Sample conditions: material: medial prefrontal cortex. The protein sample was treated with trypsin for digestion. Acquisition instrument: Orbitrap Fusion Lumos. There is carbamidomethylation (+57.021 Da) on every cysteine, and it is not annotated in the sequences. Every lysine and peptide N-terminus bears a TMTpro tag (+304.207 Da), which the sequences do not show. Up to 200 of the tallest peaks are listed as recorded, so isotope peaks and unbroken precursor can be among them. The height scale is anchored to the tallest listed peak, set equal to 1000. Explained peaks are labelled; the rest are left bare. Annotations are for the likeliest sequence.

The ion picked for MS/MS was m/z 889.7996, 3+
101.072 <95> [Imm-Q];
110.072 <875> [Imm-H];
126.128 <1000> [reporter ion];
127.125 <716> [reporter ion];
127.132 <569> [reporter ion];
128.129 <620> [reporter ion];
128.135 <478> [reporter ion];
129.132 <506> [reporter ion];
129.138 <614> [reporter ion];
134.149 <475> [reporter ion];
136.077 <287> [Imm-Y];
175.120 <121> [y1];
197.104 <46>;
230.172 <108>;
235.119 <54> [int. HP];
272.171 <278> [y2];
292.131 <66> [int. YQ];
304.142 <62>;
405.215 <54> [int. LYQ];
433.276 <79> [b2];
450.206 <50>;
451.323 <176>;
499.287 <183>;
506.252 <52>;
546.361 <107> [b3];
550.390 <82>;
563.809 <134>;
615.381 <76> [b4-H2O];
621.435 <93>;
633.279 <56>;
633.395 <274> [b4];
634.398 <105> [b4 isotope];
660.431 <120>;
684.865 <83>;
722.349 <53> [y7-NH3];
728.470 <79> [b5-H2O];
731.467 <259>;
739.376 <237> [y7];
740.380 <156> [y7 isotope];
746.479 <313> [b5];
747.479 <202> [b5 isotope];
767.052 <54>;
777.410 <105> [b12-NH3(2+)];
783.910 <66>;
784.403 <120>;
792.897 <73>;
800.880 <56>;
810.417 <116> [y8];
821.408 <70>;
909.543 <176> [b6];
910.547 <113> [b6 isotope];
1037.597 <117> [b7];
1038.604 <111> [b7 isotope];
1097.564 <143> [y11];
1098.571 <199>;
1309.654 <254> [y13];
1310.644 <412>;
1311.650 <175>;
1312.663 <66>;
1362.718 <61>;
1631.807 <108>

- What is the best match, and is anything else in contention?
  GALSLYQPSHPDSSLAPGPSEPR
How sure: 0.99
Runners-up: nothing close

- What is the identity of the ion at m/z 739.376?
  m/z 739.376 is labelled y7, which refers to the last 7 residues (PGPSEPR), charge 1+.

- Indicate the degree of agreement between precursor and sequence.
  The theoretical m/z is 889.7948, which gives an error of +5.4 ppm.

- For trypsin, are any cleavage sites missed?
  No.